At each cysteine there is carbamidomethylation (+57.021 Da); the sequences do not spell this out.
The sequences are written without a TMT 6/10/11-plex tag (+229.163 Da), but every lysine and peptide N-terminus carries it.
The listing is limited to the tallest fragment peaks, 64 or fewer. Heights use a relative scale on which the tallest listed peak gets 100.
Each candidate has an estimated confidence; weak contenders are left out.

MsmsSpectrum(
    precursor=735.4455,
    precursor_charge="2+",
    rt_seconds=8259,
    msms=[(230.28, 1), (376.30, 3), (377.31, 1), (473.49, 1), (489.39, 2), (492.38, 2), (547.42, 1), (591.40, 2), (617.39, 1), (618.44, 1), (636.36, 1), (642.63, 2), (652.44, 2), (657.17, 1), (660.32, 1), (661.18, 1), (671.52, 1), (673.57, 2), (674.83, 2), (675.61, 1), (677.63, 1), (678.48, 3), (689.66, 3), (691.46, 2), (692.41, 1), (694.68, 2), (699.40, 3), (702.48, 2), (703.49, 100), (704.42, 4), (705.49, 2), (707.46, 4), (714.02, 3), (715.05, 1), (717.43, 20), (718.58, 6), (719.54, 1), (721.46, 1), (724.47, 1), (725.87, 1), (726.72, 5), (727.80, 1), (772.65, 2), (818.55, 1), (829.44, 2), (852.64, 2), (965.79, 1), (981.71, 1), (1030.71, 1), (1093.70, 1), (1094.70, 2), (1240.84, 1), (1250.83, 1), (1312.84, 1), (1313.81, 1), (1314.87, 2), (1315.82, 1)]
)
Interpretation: M(+15.99)QLSLYIK
Est. probability: 0.90
Close rivals: -
Mods: oxidation on M1
Formula: C62[13C]8H118N12[15N]2O17S
Theoretical neutral mass: 1468.8729 Da
Precursor error: +2.4 ppm
Explained intensity: 7%
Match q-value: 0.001
Protein: Scavenger receptor class B member 1 (Scarb1, Q61009)
Residues: 388-395
Organism: Mus musculus
Marked peaks: [(376.30, "y1"), (489.39, "y2"), (852.64, "y5"), (1094.70, "b7"), (726.72, "precursor-H2O(2+)")]

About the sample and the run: The sample was obtained from Mus musculus. The sample: strain: NIH3T3; material: cell lysate; extract: biotinylated 20(S)-hydroxycholesterol probe pulldown; method: TMT10plex labelling, real-time search. The peptides result from digestion with trypsin. The fragments were produced by CID. Fragments were measured at unit resolution, so match them within 0.5 m/z.